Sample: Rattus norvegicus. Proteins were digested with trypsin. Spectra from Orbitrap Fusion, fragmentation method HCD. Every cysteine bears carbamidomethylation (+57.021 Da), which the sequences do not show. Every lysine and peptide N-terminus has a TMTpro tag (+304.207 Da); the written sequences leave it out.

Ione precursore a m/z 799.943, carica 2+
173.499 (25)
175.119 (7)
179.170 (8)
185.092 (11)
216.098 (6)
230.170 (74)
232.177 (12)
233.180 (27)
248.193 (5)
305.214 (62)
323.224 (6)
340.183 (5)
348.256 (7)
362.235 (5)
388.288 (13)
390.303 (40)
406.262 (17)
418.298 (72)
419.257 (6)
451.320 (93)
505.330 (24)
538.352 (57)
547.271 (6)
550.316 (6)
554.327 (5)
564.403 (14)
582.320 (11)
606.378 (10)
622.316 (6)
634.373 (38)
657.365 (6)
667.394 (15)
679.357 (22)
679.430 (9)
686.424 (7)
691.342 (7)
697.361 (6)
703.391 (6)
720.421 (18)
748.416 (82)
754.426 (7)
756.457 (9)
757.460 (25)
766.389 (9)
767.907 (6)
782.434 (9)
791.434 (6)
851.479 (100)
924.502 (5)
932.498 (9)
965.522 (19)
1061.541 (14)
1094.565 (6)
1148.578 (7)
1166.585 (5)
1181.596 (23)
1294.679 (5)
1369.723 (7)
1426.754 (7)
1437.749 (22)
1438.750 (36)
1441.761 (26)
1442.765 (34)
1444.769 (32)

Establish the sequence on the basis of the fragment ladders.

Given a precursor m/z of 799.943 and a charge of 2+, the neutral mass equals 1597.871 Da.

Stepping through the y ions from the C-terminus, beginning from water plus a proton (19.018):
y1 451.320: +432.302 = K(+304.21)
y2 538.352: +87.032 = S
y3 667.394: +129.042 = E
y4 754.426: +87.032 = S
y5 851.479: +97.053 = P
y6 965.522: +114.043 = N
y7 1094.565: +129.043 = E
y8 1181.596: +87.031 = S
Remainder from the last y ion to MH+: 417.28 = L/I with the terminal +304.21

We read the b series from the N-terminus, starting from a proton (1.007):
b1 418.298: +417.291 = L/I with the terminal +304.21
b2 505.330: +87.032 = S
b3 634.373: +129.043 = E
b4 748.416: +114.043 = N
b6 932.498: +184.082 = a gap that could be P + S
b7 1061.541: +129.043 = E
b8 1148.578: +87.037 = S
Interval from the last b ion to the full peptide (MH+ less H2O): 432.29 = K(+304.21)

LSENPSESK matches; calculated mass 1597.881 Da. Caveat: nothing in these steps tells L from I.

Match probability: 90%
Ions assigned: 851.479 y5, 451.320 y1, 748.416 b4, 418.298 b1, 305.214 intact tag, 538.352 y2, 390.303 a1, 634.373 b3, 505.330 b2, 1181.596 y8, 965.522 y6, 720.421 a4, 667.394 y3, 1061.541 b7, 185.092 PS internal, 606.378 a3, 932.498 b6, 1148.578 b8, 754.426 y4, 791.434 prec-17^2, 1094.565 y7